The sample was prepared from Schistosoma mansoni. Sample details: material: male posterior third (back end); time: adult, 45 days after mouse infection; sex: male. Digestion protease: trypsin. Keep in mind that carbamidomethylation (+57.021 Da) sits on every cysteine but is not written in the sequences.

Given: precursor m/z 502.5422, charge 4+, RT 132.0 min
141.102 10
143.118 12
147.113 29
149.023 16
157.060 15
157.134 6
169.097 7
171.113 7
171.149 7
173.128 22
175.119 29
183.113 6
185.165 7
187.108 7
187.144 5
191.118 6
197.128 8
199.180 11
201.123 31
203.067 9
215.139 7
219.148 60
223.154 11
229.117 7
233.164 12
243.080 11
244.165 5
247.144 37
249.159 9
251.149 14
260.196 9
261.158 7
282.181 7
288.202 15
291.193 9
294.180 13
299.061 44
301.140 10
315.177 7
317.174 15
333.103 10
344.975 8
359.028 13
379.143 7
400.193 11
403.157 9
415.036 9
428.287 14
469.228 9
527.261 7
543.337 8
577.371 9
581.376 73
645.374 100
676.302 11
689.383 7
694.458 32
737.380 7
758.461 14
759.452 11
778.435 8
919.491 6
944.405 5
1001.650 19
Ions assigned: 147.113 y1, 1001.650 y9, 428.287 y4, 203.067 b2, 260.196 y2
Suggested sequence: SDVVFACVKPHILLPALK [very likely, 90%]
Mods: only the fixed ones
Chemical formula: C94H155N23O23S
Monoisotopic mass: 2006.1387 Da
Precursor error: +0.5 ppm
Explained intensity: 8%
Cleavages seen: 5 of 17
Neutral mass: 2006.140 Da
Order not fixed by the main ion series: S1-D2, V3-K9, P10-L14, P15-A16